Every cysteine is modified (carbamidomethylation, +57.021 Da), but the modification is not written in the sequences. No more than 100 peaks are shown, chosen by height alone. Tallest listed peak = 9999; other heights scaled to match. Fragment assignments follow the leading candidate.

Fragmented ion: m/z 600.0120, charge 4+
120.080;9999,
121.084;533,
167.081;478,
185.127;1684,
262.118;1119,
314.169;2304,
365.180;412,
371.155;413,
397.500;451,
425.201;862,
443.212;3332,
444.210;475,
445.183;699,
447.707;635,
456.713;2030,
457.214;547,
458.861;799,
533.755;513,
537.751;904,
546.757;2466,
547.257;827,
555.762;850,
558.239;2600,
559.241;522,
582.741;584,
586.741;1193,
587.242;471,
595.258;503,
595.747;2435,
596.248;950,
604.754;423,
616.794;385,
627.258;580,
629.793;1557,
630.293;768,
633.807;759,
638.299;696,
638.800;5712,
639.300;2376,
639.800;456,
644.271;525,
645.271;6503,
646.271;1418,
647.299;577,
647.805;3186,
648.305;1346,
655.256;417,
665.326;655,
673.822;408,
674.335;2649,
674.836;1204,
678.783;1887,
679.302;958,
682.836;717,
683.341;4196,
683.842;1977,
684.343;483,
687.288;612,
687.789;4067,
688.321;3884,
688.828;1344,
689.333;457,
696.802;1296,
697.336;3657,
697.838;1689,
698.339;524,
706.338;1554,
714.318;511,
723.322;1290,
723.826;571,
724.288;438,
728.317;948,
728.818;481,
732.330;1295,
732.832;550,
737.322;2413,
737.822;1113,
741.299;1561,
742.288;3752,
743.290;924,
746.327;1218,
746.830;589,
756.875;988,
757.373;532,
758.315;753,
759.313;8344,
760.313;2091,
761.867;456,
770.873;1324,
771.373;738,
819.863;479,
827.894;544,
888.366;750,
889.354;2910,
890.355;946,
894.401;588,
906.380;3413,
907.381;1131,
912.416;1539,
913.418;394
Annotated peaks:
y1 +R[+10.0083] 185.13
y2 +E 314.17
y3 +E 443.21
y4 +D 558.24
y5 +S 645.27
y6 +N 759.31
y7 +F 906.38
b3 +ER[+10.0083]E 425.20
b5 +R[+10.0083]D 706.34
b9++ 604.75
b12++ +PSV 746.33
b13++ +F 819.86
y5-H2O 627.26
y6-H2O 741.30
y6-NH3 742.29
y6-H2O++ 371.16
y7-H2O 888.37
y7-NH3 889.35
y7-NH3++ 445.18
b5-H2O 688.32
b7-H3PO4 912.42
b7-H3PO4++ 456.71
b9-H3PO4++ 555.76
b10-H2O++ 644.27
b11-H3PO4++ 647.81
b11-H2O++ 687.79
b12-H3PO4++ 697.34
b12-H2O++ 737.32
b13-H3PO4++ 770.87
b14-H3PO4++ 827.89
internal FN 262.12
Imm-F 120.08
Imm-F isotope 121.08
y3 isotope 444.21
b7-H3PO4++ isotope 457.21
y4 isotope 559.24
y5 isotope 646.27
b11-H3PO4++ isotope 648.31
b5-H2O isotope 689.33
b12-H3PO4++ isotope 697.84
b12-H3PO4++ 2nd isotope 698.34
b12-H2O++ isotope 737.82
y6-NH3 isotope 743.29
b12++ isotope 746.83
y6 isotope 760.31
b13-H3PO4++ isotope 771.37
y7-NH3 isotope 890.36
y7 isotope 907.38
b7-H3PO4 isotope 913.42
Top candidate: ER[+10.0083]ER[+10.0083]DHS[+79.9663]PTPSVFNSDEER[+10.0083] [secure, 98%]
Chemical formula: C75[13C]18H144N19[15N]12O40P; Theoretical neutral mass: 2396.0173 Da; Precursor mass error: +0.7 ppm; Intensity explained: 63%; From protein: Pre-mRNA 3'-end-processing factor FIP1 (FIP1L1, Q6UN15); Protein positions: 486-504; Species: Homo sapiens; Observed mass: 2396.019 Da; Residues whose order the peaks leave open: E1-E3, R4-D5, H6-T9, P10-V12

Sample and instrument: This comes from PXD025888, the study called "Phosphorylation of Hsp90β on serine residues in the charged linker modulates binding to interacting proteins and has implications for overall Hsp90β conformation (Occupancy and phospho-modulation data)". The sample was obtained from Homo sapiens. MS instrument: Orbitrap Fusion.